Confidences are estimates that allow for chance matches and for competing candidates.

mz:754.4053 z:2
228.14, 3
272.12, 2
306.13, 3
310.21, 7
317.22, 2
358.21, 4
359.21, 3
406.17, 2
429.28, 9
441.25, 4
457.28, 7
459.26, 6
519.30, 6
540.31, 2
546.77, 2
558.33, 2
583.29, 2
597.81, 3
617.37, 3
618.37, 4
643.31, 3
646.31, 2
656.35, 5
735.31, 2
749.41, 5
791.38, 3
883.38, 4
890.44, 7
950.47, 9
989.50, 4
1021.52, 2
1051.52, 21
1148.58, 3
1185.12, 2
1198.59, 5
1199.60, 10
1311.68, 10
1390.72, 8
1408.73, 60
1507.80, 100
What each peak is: 310.21 b3; 317.22 y3; 429.28 a4; 457.28 b4; 519.30 y5; 558.33 b5; 618.37 y6; 656.35 y12^2+; 749.41 y7; 890.44 b8; 950.47 y9; 989.50 b9; 1051.52 y10; 1198.59 y11; 1311.68 y12; 1390.72 y13-H2O; 1408.73 y13; 1507.80 parent
Best hit: VPLFTSNMVMAVAK
ID confidence: 0.99
Could also be: none close
Mods: none
Elemental formula: C68H114N16O18S2
Mass error: +1.5 ppm
Intensity explained: 79%
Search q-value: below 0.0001
Taxon: Flavobacterium johnsoniae
Measured neutral mass: 1506.796 Da
Residues the ladder does not order: S6-N7, M10-A11, V12-K14

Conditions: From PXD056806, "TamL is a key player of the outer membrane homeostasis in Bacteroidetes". The specimen is from Flavobacterium johnsoniae. Sample conditions: medium: CYE medium. Protease for the digest: trypsin. The mass spectrometer was timsTOF Pro.